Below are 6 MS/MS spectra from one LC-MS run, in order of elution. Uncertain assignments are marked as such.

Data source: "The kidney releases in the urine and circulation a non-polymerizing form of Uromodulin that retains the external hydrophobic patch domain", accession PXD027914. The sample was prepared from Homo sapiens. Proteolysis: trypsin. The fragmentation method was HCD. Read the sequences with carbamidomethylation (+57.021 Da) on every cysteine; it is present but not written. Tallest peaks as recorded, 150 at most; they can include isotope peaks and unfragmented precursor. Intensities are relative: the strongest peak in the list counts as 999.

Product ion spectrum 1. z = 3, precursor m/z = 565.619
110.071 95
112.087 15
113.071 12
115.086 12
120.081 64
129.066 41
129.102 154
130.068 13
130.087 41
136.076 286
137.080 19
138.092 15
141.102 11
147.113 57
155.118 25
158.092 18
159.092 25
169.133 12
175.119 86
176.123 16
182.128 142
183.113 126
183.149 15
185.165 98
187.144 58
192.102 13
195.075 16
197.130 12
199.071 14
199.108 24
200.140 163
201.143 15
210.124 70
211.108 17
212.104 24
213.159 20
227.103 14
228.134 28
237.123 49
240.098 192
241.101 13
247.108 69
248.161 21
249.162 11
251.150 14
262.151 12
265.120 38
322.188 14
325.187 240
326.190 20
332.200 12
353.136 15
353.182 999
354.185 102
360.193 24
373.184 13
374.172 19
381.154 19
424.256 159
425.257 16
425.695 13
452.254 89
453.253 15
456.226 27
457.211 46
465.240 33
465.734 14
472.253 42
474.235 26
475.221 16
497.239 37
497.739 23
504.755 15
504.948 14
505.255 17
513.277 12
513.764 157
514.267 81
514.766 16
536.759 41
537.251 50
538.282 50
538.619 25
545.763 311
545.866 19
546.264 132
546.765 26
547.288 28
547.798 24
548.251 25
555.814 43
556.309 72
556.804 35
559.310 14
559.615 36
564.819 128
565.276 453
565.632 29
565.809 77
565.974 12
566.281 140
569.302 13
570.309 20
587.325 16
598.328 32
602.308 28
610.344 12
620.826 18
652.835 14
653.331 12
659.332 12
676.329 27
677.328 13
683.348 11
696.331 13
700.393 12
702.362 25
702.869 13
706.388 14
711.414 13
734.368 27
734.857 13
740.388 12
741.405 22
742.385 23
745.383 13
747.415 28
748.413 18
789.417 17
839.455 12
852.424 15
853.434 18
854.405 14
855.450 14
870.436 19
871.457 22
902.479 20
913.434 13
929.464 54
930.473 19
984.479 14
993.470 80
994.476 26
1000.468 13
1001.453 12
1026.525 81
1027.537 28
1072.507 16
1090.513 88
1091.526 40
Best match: QVYTLPPSREEM(ox)TK (prob. 90%); else QVYTLPP(ox)SREEMTK (prob. 5%)
Chemical formula: C73H119N19O25S
Peptide ends: one end was not made by the enzyme
Fragment matches, assuming the first: 112.087: imm(R-NH3), 129.102: y1-H2O, 130.087: y1-NH3, 136.076: imm(Y), 137.080: imm(Y) isotope, 147.113: y1, 200.140: a2, 201.143: a2 isotope, 210.124: b2-H2O, 211.108: b2-NH3, 228.134: b2, 248.161: y2, 373.184: b3-H2O, 374.172: b3-NH3, 465.240: y8-CH4SO^2, 474.235: b4-H2O, 475.221: b4-NH3, 497.239: y8^2, 497.739: y8^2 isotope, 513.277: b9-NH3^2, 513.764: y9-CH4SO^2, 514.267: y9-CH4SO^2 isotope, 514.766: y9-CH4SO^2 2nd isotope, 536.759: y9-H2O^2, 537.251: y9-NH3^2, 545.763: y9^2, 546.264: y9^2 isotope, 546.765: y9^2 2nd isotope, 559.615: parent-H2O^3, 570.309: y10-CH4SO^2, 587.325: b5-H2O, 602.308: y10^2, 652.835: y11^2, 653.331: y11^2 isotope, 696.331: int. PPSREE, 702.362: y12-CH4SO^2, 702.869: y12-CH4SO^2 isotope, 734.368: y12^2, 745.383: y6-CH4SO, 993.470: y8, 994.476: y8 isotope, 1026.525: y9-CH4SO, 1027.537: y9-CH4SO isotope, 1072.507: y9-H2O, 1090.513: y9, 1091.526: y9 isotope

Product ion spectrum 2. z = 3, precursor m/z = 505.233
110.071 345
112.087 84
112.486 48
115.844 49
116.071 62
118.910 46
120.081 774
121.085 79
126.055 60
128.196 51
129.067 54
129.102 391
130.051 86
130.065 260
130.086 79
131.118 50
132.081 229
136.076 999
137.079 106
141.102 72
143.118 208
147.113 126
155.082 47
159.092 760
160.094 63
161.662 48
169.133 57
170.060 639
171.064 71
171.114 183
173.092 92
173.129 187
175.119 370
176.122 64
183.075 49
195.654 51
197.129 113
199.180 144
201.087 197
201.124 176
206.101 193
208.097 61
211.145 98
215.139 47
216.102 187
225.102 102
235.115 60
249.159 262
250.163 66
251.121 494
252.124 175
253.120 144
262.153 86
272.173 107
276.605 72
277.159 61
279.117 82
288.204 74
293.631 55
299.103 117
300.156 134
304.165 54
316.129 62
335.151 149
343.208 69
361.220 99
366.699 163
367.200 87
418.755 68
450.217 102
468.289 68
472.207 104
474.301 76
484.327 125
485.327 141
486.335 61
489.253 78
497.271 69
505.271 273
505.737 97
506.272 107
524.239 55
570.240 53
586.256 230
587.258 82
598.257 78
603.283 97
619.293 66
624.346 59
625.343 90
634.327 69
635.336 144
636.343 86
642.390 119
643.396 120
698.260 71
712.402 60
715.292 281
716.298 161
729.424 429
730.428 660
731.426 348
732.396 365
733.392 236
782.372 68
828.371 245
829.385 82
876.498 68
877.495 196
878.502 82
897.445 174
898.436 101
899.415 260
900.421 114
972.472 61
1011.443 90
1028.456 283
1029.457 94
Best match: WEAVEALENHCR (prob. 99%)
Chemical formula: C64H96N20O21S
Species: Homo sapiens
Peptide ends: one end was not made by the enzyme
Fragment matches: 110.071: imm(H), 112.087: imm(R-NH3), 159.092: imm(W), 160.094: imm(W) isotope, 175.119: y1, 176.122: y1 isotope, 293.631: y4^2, 300.156: int. EAV, 316.129: b2, 335.151: y2, 450.217: y7^2, 472.207: y3, 586.256: y4, 587.258: y4 isotope, 698.260: y5-NH3, 715.292: y5, 716.298: y5 isotope, 828.371: y6, 899.415: y7, 900.421: y7 isotope, 1011.443: y8-NH3, 1028.456: y8, 1029.457: y8 isotope

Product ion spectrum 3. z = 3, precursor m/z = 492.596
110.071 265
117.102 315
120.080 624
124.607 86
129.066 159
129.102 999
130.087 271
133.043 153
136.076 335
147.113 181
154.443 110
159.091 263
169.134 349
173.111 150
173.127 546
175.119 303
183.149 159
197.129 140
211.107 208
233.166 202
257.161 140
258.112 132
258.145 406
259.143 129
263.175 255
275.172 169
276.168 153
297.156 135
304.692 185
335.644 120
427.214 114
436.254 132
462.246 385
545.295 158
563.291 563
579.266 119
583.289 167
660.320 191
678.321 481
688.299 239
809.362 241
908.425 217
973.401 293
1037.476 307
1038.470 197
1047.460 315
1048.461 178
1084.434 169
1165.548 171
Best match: LPVKEVMDTWTR via the M+1 peak (prob. 99%)
Chemical formula: C66H107N17O19S
Species: Homo sapiens
Fragment matches: 159.091: imm(W), 175.119: y1, 183.149: a2, 259.143: y2-NH3, 275.172: b5-H2O^2, 276.168: y2, 462.246: y3, 563.291: y4, 583.289: y9^2, 660.320: y5-H2O, 678.321: y5, 809.362: y6, 908.425: y7, 1037.476: y8

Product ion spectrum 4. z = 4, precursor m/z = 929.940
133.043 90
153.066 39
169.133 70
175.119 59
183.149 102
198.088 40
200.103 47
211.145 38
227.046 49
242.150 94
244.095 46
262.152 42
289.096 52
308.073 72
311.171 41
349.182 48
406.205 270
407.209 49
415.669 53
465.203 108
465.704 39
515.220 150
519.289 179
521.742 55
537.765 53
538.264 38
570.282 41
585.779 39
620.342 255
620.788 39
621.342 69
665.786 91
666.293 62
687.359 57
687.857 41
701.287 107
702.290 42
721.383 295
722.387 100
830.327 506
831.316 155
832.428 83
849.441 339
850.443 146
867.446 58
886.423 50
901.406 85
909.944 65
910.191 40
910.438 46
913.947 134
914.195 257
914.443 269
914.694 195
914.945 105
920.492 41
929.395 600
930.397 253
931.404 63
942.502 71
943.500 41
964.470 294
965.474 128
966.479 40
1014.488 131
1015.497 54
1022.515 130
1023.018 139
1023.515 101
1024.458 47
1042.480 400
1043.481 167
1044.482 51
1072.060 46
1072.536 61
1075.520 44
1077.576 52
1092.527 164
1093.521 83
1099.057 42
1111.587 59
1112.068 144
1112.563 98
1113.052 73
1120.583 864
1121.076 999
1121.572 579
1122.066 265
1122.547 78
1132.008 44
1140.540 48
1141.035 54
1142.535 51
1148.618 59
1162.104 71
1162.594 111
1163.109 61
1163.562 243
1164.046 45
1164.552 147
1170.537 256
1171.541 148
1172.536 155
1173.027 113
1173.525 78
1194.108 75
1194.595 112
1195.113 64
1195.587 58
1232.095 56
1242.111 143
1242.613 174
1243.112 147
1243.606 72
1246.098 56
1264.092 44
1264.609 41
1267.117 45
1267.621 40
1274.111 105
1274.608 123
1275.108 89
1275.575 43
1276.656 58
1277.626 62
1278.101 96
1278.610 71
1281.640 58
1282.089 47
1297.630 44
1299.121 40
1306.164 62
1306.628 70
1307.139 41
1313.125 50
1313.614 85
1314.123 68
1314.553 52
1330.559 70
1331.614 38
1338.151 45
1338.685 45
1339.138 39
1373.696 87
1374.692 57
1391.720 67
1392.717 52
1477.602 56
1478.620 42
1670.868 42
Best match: DRQDGEEVLQCM(ox)PVCGRPVTPIAQN(deam)QTTLGSSR (prob. 98%)
Chemical formula: C150H250N48O56S3
Species: Homo sapiens
Fragment matches: 133.043: imm(C(cam)), 175.119: y1, 183.149: int. PI-CO, 200.103: int. AQ, 211.145: int. PI, 242.150: int. LQ, 244.095: int. QD, 262.152: y2, 289.096: int. QC, 308.073: int. CM(ox), 349.182: y3, 406.205: y4, 407.209: y4 isotope, 415.669: b7^2, 465.203: b8^2, 465.704: b8^2 isotope, 515.220: b4, 519.289: y5, 521.742: b9^2, 537.765: y10-H2O^2, 538.264: y10-H2O^2 isotope, 570.282: int. PVCGR, 585.779: b10^2, 620.342: y6, 621.342: y6 isotope, 665.786: b11^2, 666.293: b11^2 isotope, 687.359: y13^2, 687.857: y13^2 isotope, 701.287: b6, 702.290: b6 isotope, 721.383: y7, 722.387: y7 isotope, 830.327: b7, 832.428: y8-NH3, 849.441: y8, 850.443: y8 isotope, 913.947: parent-CH4SO^4, 914.195: parent-CH4SO^4 isotope, 914.443: parent-CH4SO^4 2nd isotope, 914.694: parent-CH4SO^4 3rd isotope, 942.502: y18^2, 964.470: y9, 965.474: y9 isotope, 966.479: y9 2nd isotope, 1014.488: a9, 1015.497: a9 isotope, 1022.515: y19^2, 1023.018: y19^2 isotope, 1023.515: y19^2 2nd isotope, 1024.458: b9-H2O, 1042.480: b9, 1043.481: b9 isotope, 1044.482: b9 2nd isotope, 1072.060: y20^2, 1075.520: y10-NH3, 1092.527: y10, 1093.521: y10 isotope, 1111.587: y21-H2O^2, 1112.068: y21-NH3^2, 1112.563: y21-NH3^2 isotope, 1120.583: y21^2, 1121.076: y21^2 isotope, 1121.572: y21^2 2nd isotope, 1122.066: y21^2 3rd isotope, 1163.562: y11, 1170.537: b10, 1171.541: b10 isotope, 1172.536: b20^2, 1194.108: y22^2, 1242.111: y23-CH4SO^2, 1242.613: y23-CH4SO^2 isotope, 1243.112: y23-CH4SO^2 2nd isotope, 1243.606: y23-CH4SO^2 3rd isotope, 1274.111: y23^2, 1274.608: y23^2 isotope, 1275.108: y23^2 2nd isotope, 1276.656: y12, 1313.125: b23^2, 1330.559: b11, 1338.151: y24^2, 1373.696: y13, 1374.692: y13 isotope, 1477.602: b12, 1670.868: y16

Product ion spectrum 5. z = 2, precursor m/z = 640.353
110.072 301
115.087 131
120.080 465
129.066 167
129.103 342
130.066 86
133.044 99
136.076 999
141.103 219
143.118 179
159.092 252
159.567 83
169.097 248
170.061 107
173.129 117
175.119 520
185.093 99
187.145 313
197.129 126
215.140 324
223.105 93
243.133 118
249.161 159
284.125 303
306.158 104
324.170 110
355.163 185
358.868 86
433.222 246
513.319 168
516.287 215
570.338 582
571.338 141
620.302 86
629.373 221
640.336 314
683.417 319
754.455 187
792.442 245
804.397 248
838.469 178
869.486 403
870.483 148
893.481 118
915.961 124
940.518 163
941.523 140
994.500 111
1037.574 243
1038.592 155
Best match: ELPADALGPLQR (prob. 99%)
Chemical formula: C56H94N16O18
Species: Homo sapiens
Peptide ends: one end was not made by the enzyme
Fragment matches: 175.119: y1, 215.140: a2, 243.133: b2, 284.125: int. PAD, 355.163: int. PADA, 513.319: y4, 570.338: y5, 571.338: y5 isotope, 683.417: y6, 754.455: y7, 869.486: y8, 870.483: y8 isotope, 940.518: y9, 941.523: y9 isotope, 1037.574: y10

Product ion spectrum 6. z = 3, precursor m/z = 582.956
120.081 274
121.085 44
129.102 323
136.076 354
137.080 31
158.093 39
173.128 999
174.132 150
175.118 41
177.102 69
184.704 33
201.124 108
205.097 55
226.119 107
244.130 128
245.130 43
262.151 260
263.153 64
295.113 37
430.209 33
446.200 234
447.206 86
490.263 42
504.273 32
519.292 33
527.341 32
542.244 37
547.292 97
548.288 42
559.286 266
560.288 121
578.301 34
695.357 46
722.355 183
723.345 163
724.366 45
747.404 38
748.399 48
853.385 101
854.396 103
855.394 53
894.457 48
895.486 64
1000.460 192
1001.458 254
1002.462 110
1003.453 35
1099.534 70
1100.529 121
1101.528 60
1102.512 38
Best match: SLGFDKVFMYLS(-h2o)DSR (prob. 50%); else SLGFDKVFMYLSD(-h2o)SR (prob. 40%)
Species: Homo sapiens
Fragment matches, assuming the first: 120.081: imm(F), 121.085: imm(F) isotope, 136.076: imm(Y), 137.080: imm(Y) isotope, 158.093: y1-NH3, 173.128: a2, 174.132: a2 isotope, 175.118: y1, 177.102: int. GF-CO, 201.124: b2, 205.097: int. GF, 244.130: int. DK, 262.151: y2, 263.153: y2 isotope, 295.113: int. MY, 446.200: y4, 447.206: y4 isotope, 490.263: int. FDKV, 559.286: y5, 560.288: y5 isotope, 722.355: y6, 747.404: b7, 853.385: y7, 894.457: b8, 1000.460: y8, 1099.534: y9